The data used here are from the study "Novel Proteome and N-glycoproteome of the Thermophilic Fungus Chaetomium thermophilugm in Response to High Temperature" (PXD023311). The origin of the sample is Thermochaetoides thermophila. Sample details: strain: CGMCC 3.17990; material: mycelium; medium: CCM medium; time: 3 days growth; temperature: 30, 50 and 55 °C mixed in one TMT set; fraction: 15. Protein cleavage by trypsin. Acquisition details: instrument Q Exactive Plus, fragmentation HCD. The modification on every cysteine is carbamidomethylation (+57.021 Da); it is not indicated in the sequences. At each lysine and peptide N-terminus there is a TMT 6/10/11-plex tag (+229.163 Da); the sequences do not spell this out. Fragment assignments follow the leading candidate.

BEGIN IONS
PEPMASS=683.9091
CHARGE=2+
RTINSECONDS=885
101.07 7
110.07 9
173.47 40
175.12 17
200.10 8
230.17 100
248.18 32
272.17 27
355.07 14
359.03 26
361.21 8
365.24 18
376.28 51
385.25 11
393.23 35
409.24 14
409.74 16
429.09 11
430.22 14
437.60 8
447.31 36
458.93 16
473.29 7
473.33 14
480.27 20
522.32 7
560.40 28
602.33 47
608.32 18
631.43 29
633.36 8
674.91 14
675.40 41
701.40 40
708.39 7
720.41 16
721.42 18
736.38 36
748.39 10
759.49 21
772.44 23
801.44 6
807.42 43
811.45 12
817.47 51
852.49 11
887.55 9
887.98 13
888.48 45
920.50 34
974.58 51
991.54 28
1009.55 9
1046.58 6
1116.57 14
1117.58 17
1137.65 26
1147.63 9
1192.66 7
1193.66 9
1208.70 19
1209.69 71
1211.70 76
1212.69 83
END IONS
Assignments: y1 +K 376.28, y2 +A 447.31, y3 +L 560.40, y4 +A 631.43, y5 +Q 759.49, y6 +Q 887.55, y7 +S 974.58, b1 +Y 393.23, b2 +S 480.27, b3 +Q 608.32, b4 +Q 736.38, b5 +A 807.42, b6 +L 920.50, b7 +A 991.54, a1 365.24, a4 708.39, p-H2O^2+ 674.91, p-NH3^2+ 675.40, imm Q 101.07, intact tag 230.17
Candidates:
  YSQQALAK | 99%
Modified residues: only the fixed ones
Chemical formula: C56[13C]8H105N13[15N]2O17
Monoisotopic mass: 1365.8022 Da
Share of listed intensity explained: 40%
Bond coverage: 7 of 7
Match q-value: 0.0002
Neutral mass: 1365.804 Da
Order taken from the database: none
Apparently also in the isolation window: AATEVAQTDLPPTHPIR (3+, m/z 682.71): y1 175.12, y3 385.25, b3 473.29, y4 522.32, b4 602.33, b5 701.40, y6 720.41, b6 772.44, y7 817.47, b9 1116.57